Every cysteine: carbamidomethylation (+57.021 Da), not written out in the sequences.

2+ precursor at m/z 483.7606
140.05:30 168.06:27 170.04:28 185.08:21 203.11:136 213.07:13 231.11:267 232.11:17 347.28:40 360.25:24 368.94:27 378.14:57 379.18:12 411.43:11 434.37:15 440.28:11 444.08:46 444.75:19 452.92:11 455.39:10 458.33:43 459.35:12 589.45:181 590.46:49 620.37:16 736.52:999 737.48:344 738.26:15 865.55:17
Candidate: TEFLESIK, confident
Modifications: none
Chemical formula: C44H71N9O15
Calculated mass: 965.5070 Da
Precursor mass error: -0.3 ppm
Share of listed intensity explained: 88%
Backbone bonds with an ion: 3 of 7
From protein: Membrane protein P80 (mhp363, Q600U1)
Protein's organism: Mesomycoplasma hyopneumoniae
Neutral mass: 965.507 Da
Residues the ladder does not order: T1-E2, L4-E5, S6-K8
Annotation:
347.28	y3
589.45	y5
736.52	y6
368.94	y6^2
231.11	b2
378.14	b3
620.37	b5
458.33	y4-H2O
360.25	b3-H2O
203.11	a2
379.18	b3 M+1
590.46	y5 M+1
737.48	y6 M+1

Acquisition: The study's record names Mesomycoplasma hyopneumoniae 232 and Mycoplasma feriruminatoris. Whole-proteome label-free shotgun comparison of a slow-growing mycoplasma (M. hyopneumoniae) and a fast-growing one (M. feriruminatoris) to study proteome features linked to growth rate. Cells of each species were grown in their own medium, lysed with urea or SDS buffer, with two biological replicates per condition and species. Protease used: trypsin. The instrument in this experiment was LTQ Orbitrap Velos; ions were fragmented by CID. MS2 resolution: low (0.5 m/z tolerance).